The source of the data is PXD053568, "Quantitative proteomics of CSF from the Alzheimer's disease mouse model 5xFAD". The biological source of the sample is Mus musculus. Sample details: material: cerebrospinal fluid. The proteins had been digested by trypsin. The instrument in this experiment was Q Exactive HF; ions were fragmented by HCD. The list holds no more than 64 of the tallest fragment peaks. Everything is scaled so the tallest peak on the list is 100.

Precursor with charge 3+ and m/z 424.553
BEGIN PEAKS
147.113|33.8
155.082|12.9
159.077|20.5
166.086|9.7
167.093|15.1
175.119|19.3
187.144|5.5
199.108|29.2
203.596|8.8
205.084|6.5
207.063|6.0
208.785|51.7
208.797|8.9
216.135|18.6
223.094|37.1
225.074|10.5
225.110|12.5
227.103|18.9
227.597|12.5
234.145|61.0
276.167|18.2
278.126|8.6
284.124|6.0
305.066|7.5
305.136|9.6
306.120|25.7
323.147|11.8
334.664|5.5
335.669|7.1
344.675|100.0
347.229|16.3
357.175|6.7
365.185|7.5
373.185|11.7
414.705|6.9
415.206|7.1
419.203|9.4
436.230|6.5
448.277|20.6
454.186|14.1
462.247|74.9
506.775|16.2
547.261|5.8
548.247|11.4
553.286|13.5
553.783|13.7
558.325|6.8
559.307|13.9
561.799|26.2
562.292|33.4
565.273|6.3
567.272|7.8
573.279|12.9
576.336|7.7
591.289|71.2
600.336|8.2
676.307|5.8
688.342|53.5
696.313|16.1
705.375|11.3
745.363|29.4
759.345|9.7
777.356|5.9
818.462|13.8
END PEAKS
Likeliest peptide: MQH(+57.02)LEQTLSK, 80% or (+57.02)-MQHLEQTLSK, 5%
These differ only in where the modification sits.
Observed mass: 1270.637 Da
Marked peaks under the best match: y1 = 147.113 | y2-H2O = 216.135 | b3^2 = 227.597 | y2 = 234.145 | internal-QH(+57.02) = 323.147 | y3 = 347.229 | internal-QH(+57.02)L = 436.230 | y4 = 448.277 | b3 = 454.186 | y8^2 = 506.775 | y5-H2O = 558.325 | y5-NH3 = 559.307 | y9-H2O^2 = 561.799 | y9-NH3^2 = 562.292 | internal-QH(+57.02)LE = 565.273 | b4 = 567.272 | y5 = 576.336 | b5 = 696.313 | y6 = 705.375 | y7 = 818.462